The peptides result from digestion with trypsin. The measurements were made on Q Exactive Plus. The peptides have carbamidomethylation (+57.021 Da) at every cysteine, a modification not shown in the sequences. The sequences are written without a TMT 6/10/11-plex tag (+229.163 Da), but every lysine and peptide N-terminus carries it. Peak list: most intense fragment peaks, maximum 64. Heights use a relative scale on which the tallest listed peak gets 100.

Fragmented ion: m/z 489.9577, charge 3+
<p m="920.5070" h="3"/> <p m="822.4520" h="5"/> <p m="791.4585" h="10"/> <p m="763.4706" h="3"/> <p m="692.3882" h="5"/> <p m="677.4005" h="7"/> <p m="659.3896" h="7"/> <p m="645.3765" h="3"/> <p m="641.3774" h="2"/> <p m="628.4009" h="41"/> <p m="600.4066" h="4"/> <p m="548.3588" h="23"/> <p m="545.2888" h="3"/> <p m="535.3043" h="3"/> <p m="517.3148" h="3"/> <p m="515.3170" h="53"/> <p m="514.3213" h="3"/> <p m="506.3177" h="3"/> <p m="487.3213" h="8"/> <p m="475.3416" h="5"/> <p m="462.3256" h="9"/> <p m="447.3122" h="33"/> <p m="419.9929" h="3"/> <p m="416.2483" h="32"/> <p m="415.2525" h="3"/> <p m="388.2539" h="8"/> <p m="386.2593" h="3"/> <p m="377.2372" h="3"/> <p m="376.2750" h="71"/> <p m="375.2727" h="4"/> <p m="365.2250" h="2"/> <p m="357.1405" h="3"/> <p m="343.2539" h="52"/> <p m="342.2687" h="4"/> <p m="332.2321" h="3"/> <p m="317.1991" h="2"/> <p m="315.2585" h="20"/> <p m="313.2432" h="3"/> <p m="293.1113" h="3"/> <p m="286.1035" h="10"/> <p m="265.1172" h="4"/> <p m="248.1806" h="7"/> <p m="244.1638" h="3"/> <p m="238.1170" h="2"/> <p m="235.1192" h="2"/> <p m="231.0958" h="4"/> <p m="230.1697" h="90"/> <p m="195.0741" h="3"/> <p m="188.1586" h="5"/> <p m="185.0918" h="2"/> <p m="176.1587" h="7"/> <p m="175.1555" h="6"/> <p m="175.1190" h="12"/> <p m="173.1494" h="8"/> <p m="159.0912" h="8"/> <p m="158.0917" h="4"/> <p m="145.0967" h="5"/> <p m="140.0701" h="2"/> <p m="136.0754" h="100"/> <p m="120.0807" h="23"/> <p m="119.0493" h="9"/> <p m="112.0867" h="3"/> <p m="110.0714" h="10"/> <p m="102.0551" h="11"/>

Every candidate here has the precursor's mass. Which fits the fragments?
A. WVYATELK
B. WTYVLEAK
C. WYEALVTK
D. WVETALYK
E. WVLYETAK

Option: E; peptide: WVLYETAK. Ion types: b and y; matched: 3 for A, 3 for B, 2 for C, 3 for D and 9 for E.

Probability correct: 99%
Peak annotations:
102.0551,immonium E
136.0754,immonium Y
159.0912,immonium W
230.1697,intact tag
231.0958,ET internal
265.1172,YE-CO internal
293.1113,YE internal
376.2750,y1
388.2539,a1
416.2483,b1
447.3122,y2
487.3213,a2
515.3170,b2
548.3588,y3
600.4066,a3
628.4009,b3
659.3896,y4-H2O
677.4005,y4
763.4706,a4
791.4585,b4
822.4520,y5-H2O
920.5070,b5